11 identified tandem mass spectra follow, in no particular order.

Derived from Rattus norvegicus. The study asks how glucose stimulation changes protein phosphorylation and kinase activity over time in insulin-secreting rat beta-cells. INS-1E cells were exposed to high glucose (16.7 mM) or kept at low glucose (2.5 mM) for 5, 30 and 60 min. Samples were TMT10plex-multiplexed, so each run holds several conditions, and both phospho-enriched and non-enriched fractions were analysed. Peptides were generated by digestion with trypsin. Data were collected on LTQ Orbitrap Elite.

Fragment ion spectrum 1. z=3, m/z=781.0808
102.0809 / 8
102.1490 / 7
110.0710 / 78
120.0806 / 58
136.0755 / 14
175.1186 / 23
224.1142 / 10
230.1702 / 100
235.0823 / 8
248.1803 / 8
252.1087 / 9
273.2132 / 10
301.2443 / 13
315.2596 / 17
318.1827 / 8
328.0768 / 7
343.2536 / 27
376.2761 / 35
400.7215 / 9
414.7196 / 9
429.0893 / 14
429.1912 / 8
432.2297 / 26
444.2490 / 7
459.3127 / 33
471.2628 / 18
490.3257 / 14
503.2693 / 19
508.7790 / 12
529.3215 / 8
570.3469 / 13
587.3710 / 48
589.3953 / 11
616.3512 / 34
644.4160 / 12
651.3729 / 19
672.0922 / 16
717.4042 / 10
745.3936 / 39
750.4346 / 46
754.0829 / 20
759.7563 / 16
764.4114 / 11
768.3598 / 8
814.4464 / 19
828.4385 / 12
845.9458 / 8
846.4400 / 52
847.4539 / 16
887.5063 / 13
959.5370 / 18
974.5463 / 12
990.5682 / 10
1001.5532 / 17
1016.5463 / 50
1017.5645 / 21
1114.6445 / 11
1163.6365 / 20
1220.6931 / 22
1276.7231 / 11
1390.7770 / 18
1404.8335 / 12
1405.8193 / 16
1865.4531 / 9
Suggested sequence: (+229.16)-SDALETLGFLNHYQM(+15.99)K(+229.16)
Posterior probability: 0.99
Other contenders: nothing close
Modifications: a TMT 6/10/11-plex tag on the N-terminus, oxidation on M15 and a TMT 6/10/11-plex tag on K16
Precursor error: +0.7 ppm
Bonds covered: 13 of 15
Order not shown by the fragments: S1-D2, Q14-M15
Interpreted peaks: 230.1702: intact tag, 110.0710: imm H, 120.0806: imm F, 846.4400: b6, 1016.5463: b8, 587.3710: y3-CH4SO, 750.4346: y4-CH4SO, 745.3936: b5, 376.2761: y1, 616.3512: b4, 459.3127: y2-CH4SO, 432.2297: b2, 1163.6365: b9, 651.3729: y3, 503.2693: b3, 814.4464: y4, 959.5370: b7, 1390.7770: b11, 759.7563: precursor-CH4SO(3+), 136.0755: imm Y, 828.4385: b6-H2O, 764.4114: b12(2+), 1276.7231: b10, 224.1142: NH-CO internal, 717.4042: a5, 252.1087: NH internal, 845.9458: b13(2+), 318.1827: LGF internal, 429.1912: HYQ internal

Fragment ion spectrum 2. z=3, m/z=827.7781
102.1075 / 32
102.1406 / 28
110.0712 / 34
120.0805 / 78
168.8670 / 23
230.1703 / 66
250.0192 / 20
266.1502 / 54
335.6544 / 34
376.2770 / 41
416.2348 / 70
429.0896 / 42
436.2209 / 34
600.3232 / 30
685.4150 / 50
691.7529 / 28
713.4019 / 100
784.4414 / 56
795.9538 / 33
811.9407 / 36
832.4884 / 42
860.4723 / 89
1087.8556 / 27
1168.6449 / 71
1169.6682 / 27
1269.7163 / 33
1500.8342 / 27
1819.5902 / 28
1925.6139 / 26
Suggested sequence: (+229.16)-ADPSLFPPASTPSSLPGLEVNR
Posterior probability: 0.90
Other contenders: nothing close
Modifications: a TMT 6/10/11-plex tag on the N-terminus
Precursor error: +0.4 ppm
Bonds covered: 6 of 21
Source protein: Protein transport protein sec16 (Sec16a, A0A8I5ZTA3)
Protein's organism: Rattus norvegicus
Order not shown by the fragments: A1-D2, P3-S4, P7-T11, P12-L15, P16-R22
Interpreted peaks: 713.4019: b5, 860.4723: b6, 120.0805: imm F, 1168.6449: y11, 416.2348: b2, 230.1703: intact tag, 784.4414: y7, 266.1502: PPA internal, 685.4150: a5, 600.3232: b4

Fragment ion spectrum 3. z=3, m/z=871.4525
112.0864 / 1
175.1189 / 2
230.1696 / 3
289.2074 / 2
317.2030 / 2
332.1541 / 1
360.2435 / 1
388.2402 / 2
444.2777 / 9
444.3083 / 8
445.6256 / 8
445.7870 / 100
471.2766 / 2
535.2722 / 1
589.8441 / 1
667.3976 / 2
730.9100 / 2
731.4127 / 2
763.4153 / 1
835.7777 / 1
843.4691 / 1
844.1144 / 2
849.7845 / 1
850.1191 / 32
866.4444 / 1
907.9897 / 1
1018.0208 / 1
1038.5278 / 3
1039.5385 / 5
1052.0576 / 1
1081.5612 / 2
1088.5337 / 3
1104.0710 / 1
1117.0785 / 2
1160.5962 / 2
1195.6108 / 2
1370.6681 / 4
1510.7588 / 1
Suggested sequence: (+229.16)-SAM(+15.99)PVQQVRPGQPQEQSAVSSR
Posterior probability: 0.90
Other contenders: nothing close
Modifications: a TMT 6/10/11-plex tag on the N-terminus and oxidation on M3
Precursor error: +0.7 ppm
Bonds covered: 6 of 21
Order not shown by the fragments: P4-R9, P10-Q12, P13-S21
Interpreted peaks: 850.1191: precursor-CH4SO(3+), 1039.5385: y19(2+), 1370.6681: y13, 1038.5278: b17-H2O(2+), 230.1696: intact tag, 1088.5337: y10, 388.2402: b2, 471.2766: b3-CH4SO, 317.2030: b1, 175.1189: y1, 289.2074: a1, 667.3976: b5-CH4SO, 535.2722: b3, 332.1541: y3-NH3, 360.2435: a2, 112.0864: imm R-NH3

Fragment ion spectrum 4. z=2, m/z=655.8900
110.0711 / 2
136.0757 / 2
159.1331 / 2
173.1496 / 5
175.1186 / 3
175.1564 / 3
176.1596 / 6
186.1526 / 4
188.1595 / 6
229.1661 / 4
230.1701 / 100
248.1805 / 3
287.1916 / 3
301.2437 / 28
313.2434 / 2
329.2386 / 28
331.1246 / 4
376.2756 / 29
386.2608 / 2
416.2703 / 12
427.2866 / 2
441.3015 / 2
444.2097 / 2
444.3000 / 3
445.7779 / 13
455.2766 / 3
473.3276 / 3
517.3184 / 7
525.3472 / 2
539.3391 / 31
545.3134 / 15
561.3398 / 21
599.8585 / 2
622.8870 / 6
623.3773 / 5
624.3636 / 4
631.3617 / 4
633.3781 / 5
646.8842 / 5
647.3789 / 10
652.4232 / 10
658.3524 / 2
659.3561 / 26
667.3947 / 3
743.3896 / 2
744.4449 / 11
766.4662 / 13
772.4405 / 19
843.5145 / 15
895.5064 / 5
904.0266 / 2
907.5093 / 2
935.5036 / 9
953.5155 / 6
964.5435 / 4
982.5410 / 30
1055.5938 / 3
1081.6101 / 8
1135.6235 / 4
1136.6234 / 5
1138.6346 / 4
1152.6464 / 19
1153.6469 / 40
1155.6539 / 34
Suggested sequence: (+229.16)-VSENIYK(+229.16)
Posterior probability: 0.99
Other contenders: nothing close
Modifications: a TMT 6/10/11-plex tag on the N-terminus and a TMT 6/10/11-plex tag on K7
Precursor error: +0.5 ppm
Bonds covered: 6 of 6
Source protein: Leucine-rich PPR motif-containing protein, mitochondrial (Lrpprc, Q5SGE0)
Protein's organism: Rattus norvegicus
Order not shown by the fragments: none
Interpreted peaks: 230.1701: intact tag, 539.3391: y2, 982.5410: y6, 376.2756: y1, 329.2386: b1, 301.2437: a1, 659.3561: b4, 772.4405: b5, 545.3134: b3, 766.4662: y4, 416.2703: b2, 744.4449: a5, 652.4232: y3, 647.3789: precursor-NH3(2+), 935.5036: b6, 517.3184: a3, 646.8842: precursor-H2O(2+), 895.5064: y5, 331.1246: SEN internal, 631.3617: a4, 136.0757: imm Y, 907.5093: a6, 444.2097: SENI internal

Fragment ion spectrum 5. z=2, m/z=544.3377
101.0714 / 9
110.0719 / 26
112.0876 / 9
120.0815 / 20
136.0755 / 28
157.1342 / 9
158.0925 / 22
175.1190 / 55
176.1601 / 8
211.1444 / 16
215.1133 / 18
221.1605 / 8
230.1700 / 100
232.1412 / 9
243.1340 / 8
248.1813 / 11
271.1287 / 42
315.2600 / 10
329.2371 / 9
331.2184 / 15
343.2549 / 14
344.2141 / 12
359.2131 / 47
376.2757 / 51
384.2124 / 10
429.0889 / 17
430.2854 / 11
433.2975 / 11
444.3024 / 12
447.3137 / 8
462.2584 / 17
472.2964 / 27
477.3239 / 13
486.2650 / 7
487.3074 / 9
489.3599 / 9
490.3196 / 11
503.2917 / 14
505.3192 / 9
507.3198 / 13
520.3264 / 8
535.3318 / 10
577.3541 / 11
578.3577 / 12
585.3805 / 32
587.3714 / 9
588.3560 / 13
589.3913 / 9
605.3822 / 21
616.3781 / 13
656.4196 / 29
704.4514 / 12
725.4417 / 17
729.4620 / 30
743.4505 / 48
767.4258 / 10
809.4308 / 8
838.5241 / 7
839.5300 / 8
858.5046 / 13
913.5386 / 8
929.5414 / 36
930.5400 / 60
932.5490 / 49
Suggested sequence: (+229.16)-ELLASLGR
Posterior probability: 0.99
Other contenders: nothing close
Modifications: a TMT 6/10/11-plex tag on the N-terminus
Precursor error: +0.8 ppm
Bonds covered: 7 of 7
Source protein: FAS-associated death domain protein (Fadd, Q8R2E7)
Protein's organism: Rattus norvegicus
Order not shown by the fragments: none
Interpreted peaks: 230.1700: intact tag, 175.1190: y1, 743.4505: b5, 359.2131: b1, 585.3805: b3, 729.4620: y7, 656.4196: b4, 472.2964: b2, 158.0925: y1-NH3, 215.1133: y2-NH3, 725.4417: b5-H2O, 331.2184: a1, 503.2917: y5, 616.3781: y6, 444.3024: a2, 535.3318: precursor-H2O(2+), 112.0876: imm R-NH3, 232.1412: y2, 839.5300: b6-H2O 13C, 838.5241: b6-H2O, 486.2650: y5-NH3

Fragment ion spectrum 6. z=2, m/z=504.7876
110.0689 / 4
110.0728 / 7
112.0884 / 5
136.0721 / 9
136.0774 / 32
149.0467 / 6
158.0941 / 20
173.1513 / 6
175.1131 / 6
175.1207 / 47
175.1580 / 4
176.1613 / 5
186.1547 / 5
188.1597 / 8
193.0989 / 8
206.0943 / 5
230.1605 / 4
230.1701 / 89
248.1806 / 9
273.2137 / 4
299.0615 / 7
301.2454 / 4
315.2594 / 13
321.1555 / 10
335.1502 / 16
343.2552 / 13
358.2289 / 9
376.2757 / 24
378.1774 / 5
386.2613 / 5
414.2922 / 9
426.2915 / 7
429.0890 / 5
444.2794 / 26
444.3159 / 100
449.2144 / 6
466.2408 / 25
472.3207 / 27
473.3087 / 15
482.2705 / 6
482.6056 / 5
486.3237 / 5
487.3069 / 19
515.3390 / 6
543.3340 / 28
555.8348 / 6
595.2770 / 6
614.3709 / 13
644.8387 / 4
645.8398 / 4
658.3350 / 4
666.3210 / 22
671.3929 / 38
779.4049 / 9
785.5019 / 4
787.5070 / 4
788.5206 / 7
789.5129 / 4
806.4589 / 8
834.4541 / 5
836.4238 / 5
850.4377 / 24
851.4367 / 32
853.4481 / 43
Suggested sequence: (+229.16)-LAEAGYR
Posterior probability: 0.99
Other contenders: nothing close
Modifications: a TMT 6/10/11-plex tag on the N-terminus
Precursor error: +0.4 ppm
Bonds covered: 6 of 6
Source protein: Putative protein-lysine deacylase ABHD14B (Abhd14b, Q6DGG1)
Protein's organism: Rattus norvegicus
Order not shown by the fragments: none
Interpreted peaks: 230.1701: intact tag, 175.1207: y1, 671.3929: b5, 136.0774: imm Y, 543.3340: b3, 466.2408: y4, 666.3210: y6, 158.0941: y1-NH3, 343.2552: b1, 614.3709: b4, 315.2594: a1, 321.1555: y2-NH3, 414.2922: b2, 806.4589: a6, 515.3390: a3, 449.2144: y4-NH3, 378.1774: y3-NH3, 112.0884: imm R-NH3, 834.4541: b6

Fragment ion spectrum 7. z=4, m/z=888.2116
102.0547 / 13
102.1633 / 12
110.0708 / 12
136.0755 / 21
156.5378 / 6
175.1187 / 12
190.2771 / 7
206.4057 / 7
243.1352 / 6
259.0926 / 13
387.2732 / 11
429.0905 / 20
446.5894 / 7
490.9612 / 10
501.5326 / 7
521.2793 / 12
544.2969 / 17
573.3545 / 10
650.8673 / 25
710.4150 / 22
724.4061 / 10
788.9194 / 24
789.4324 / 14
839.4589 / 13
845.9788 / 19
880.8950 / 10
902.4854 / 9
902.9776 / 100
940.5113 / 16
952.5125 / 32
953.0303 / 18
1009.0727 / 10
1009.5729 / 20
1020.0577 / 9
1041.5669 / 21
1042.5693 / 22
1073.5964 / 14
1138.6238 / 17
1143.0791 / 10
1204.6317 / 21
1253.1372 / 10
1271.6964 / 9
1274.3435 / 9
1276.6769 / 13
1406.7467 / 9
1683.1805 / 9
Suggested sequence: (+229.16)-NAEIGNK(+229.16)DFELDVLEEAYTTEHWLVR
Posterior probability: 0.99
Other contenders: nothing close
Modifications: a TMT 6/10/11-plex tag on the N-terminus and a TMT 6/10/11-plex tag on K7
Precursor error: -0.6 ppm
Bonds covered: 16 of 25
Source protein: Dolichyl-diphosphooligosaccharide--protein glycosyltransferase subunit STT3A (Stt3a, A0A8I6AND0)
Protein's organism: Rattus norvegicus
Order not shown by the fragments: N1-E3, I4-D8, L11-D12, E16-A17, L24-V25
Interpreted peaks: 902.9776: b12(2+), 952.5125: b13(2+), 650.8673: b8(2+), 788.9194: b10(2+), 710.4150: y5, 1042.5693: y8 13C, 1041.5669: y8, 136.0755: imm Y, 1204.6317: y9, 1009.5729: b14(2+) 13C, 544.2969: b3, 940.5113: y7, 1073.5964: b15(2+), 102.0547: imm E, 259.0926: EE internal, 839.4589: y6, 521.2793: y8(2+), 110.0708: imm H, 175.1187: y1, 387.2732: y3, 573.3545: y4, 724.4061: b9(2+), 1009.0727: b14(2+), 243.1352: EI internal

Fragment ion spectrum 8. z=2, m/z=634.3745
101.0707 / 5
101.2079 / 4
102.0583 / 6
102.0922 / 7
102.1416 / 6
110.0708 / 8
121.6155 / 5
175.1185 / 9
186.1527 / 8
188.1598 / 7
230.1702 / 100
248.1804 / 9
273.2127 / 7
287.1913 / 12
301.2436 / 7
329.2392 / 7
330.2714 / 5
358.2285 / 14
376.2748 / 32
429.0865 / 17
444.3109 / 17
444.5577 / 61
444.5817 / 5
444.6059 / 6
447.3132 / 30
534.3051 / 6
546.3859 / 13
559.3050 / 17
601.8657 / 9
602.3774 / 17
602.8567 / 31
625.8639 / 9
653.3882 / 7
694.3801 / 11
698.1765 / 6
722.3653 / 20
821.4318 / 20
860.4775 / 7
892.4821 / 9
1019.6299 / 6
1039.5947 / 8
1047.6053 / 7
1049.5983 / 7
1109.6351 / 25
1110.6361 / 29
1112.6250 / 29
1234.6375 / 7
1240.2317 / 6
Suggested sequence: (+229.16)-GASNYVAK(+229.16)
Posterior probability: 0.99
Other contenders: nothing close
Modifications: a TMT 6/10/11-plex tag on the N-terminus and a TMT 6/10/11-plex tag on K8
Precursor error: +0.5 ppm
Bonds covered: 6 of 7
Source protein: Eukaryotic elongation factor 2 kinase (Eef2k, P70531)
Protein's organism: Rattus norvegicus
Order not shown by the fragments: S3-N4
Interpreted peaks: 230.1702: intact tag, 376.2748: y1, 447.3132: y2, 722.3653: b5, 821.4318: b6, 559.3050: b4, 358.2285: b2, 546.3859: y3, 287.1913: b1, 892.4821: b7, 625.8639: precursor-NH3(2+)

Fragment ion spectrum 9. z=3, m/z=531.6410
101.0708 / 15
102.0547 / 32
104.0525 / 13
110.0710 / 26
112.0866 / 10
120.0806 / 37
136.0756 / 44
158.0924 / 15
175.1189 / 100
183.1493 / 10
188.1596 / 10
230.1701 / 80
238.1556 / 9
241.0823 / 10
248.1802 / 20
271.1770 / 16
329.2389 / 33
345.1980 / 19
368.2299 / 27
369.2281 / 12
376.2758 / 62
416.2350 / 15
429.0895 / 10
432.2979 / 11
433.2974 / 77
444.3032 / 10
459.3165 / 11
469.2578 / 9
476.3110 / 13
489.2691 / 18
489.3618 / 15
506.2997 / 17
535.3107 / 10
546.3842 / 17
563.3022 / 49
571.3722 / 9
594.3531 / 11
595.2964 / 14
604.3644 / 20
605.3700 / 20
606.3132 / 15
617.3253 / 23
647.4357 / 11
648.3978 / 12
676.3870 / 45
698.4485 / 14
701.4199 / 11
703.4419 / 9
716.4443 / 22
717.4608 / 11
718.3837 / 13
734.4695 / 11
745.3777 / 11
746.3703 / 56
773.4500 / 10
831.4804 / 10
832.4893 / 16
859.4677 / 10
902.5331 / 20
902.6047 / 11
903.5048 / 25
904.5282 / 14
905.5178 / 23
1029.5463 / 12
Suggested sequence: (+229.16)-VC(+57.02)QELSTLGK(+229.16)
Posterior probability: 0.99
Other contenders: nothing close
Modifications: a TMT 6/10/11-plex tag on the N-terminus, carbamidomethylation on C2 and a TMT 6/10/11-plex tag on K10
Precursor error: +0.2 ppm
Bonds covered: 9 of 9
Source protein: Vitamin D-binding protein (Gc, P04276)
Protein's organism: Rattus norvegicus
Order not shown by the fragments: none
Interpreted peaks: 230.1701: intact tag, 433.2974: y2, 376.2758: y1, 746.3703: b4, 329.2389: b1, 102.0547: imm E, 617.3253: b3, 716.4443: y5-H2O, 489.2691: b2, 546.3842: y3, 101.0708: imm Q, 734.4695: y5, 647.4357: y4, 859.4677: b5

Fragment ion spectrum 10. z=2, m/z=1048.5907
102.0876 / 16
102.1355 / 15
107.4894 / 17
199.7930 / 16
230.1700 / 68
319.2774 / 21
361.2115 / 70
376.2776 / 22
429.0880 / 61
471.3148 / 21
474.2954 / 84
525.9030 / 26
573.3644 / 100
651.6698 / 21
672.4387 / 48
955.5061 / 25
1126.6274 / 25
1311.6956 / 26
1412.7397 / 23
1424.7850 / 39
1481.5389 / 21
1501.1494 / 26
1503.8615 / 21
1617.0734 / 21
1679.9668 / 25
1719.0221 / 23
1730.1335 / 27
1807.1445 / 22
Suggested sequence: (+229.16)-MIVVLGEIGGTEEYK(+229.16)
Posterior probability: 0.90
Other contenders: nothing close
Modifications: a TMT 6/10/11-plex tag on the N-terminus and a TMT 6/10/11-plex tag on K15
Precursor error: +1.3 ppm
Bonds covered: 6 of 14
Source protein: ATP-citrate synthase (Acly, P16638)
Protein's organism: Rattus norvegicus
Order not shown by the fragments: L5-G9, G10-Y14
Interpreted peaks: 573.3644: b3, 474.2954: b2, 361.2115: b1, 230.1700: intact tag, 672.4387: b4, 955.5061: y6, 376.2776: y1

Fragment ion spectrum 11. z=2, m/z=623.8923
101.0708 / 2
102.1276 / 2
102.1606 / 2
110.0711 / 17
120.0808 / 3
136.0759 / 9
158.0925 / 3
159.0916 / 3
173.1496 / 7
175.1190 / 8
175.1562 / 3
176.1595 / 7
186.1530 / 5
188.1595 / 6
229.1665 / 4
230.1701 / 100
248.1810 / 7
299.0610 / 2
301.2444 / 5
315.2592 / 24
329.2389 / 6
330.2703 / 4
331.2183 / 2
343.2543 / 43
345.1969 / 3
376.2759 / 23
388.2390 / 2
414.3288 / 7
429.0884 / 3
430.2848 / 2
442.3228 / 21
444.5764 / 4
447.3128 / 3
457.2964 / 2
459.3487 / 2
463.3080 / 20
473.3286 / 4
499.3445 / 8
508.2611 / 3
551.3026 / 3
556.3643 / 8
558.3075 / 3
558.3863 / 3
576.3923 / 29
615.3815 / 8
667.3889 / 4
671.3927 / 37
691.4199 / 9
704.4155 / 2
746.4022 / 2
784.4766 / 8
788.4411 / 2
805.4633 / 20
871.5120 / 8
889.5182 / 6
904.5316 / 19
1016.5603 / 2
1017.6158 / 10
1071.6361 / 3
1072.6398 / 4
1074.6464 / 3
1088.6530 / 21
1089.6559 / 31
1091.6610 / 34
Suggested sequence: (+229.16)-LVNDLSK(+229.16)
Posterior probability: 0.99
Other contenders: nothing close
Modifications: a TMT 6/10/11-plex tag on the N-terminus and a TMT 6/10/11-plex tag on K7
Precursor error: +0.2 ppm
Bonds covered: 6 of 6
Order not shown by the fragments: none
Interpreted peaks: 230.1701: intact tag, 343.2543: b1, 671.3927: b4, 576.3923: y3, 315.2592: a1, 376.2759: y1, 442.3228: b2, 805.4633: y5, 463.3080: y2, 904.5316: y6, 691.4199: y4, 784.4766: b5, 556.3643: b3, 871.5120: b6, 615.3815: precursor-NH3(2+), 414.3288: a2, 558.3863: y3-H2O, 788.4411: y5-NH3